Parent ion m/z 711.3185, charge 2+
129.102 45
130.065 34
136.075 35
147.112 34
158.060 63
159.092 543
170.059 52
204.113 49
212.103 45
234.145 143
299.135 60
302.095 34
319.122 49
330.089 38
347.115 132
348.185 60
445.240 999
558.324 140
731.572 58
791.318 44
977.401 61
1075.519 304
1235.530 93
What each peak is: {"y1+ +K": 147.112, "y2+ +S": 234.145, "y3+ +N": 348.185, "y4+ +P": 445.240, "y5+ +L": 558.324, "y8+ +DC[Carbamidomethyl]K[GG]": 1075.519, "y9+ +C[Carbamidomethyl]": 1235.530, "b2+ +WC[Carbamidomethyl]": 347.115, "b6+": 977.401, "y1-H2O+": 129.102, "a2+": 319.122, "int. PN": 212.103, "int. PNS": 299.135, "W immonium": 159.092}
Best candidate: WC[Carbamidomethyl]DC[Carbamidomethyl]K[GG]LPNSK (very high, 99%)
Mods: carbamidomethylation on C2, carbamidomethylation on C4 and a diglycine remnant of ubiquitin on K5 | Precursor mass error: -0.2 ppm | Intensity explained: 87% | Organism: Mus musculus | Measured neutral mass: 1420.622 Da | Order not shown by the fragments: D3-K5

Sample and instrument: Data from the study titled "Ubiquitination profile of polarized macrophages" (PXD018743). The sample was taken from Mus musculus. Sample details: material: macrophages; treatment: interleukin-4; extract: K-ε-GG ubiquitin remnant peptide enrichment. The protease used was trypsin. Measured on Q Exactive (HCD).